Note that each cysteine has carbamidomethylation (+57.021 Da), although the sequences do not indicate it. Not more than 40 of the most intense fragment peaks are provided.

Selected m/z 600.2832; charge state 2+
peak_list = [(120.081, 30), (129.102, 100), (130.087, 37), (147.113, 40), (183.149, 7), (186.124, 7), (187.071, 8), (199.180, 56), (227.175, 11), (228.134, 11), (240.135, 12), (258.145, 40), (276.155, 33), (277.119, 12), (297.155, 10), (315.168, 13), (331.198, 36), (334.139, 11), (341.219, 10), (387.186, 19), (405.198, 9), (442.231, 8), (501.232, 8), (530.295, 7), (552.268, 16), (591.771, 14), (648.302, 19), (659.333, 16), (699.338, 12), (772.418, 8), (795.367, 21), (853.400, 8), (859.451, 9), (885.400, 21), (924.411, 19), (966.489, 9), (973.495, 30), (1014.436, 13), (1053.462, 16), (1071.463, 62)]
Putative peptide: KGEGEFFEEK
Confidence: 0.99
Chemical formula: C54H78N12O19; Calculated mass: 1198.5506 Da; Error: +1.0 ppm; Explained intensity: 71%; Residues the ladder does not order: G4-E5
Fragment annotation:
y1-18 129.102
y9 1071.463
y1 147.113
y2-18 258.145
y1-17 130.087
y2 276.155
Imm-F 120.081
b7 795.367
y7 885.400
b8 924.411
b6 648.302
y3-18 387.186
b9 1053.462
y4 552.268
precursor-17^2 591.771
y8 1014.436
b3 315.168
y5 699.338
internal-EF 277.119
internal-GEF 334.139
b3-18 297.155
y3 405.198
b5 501.232
internal-GE 187.071
b2 186.124

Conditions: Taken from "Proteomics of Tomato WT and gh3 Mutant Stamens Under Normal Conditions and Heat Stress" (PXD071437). Taxonomy: Solanum lycopersicum. The sample: strain: Micro-Tom; material: stamens from 10 mm floral buds. Proteolysis was carried out with trypsin. Spectrometer: Q Exactive.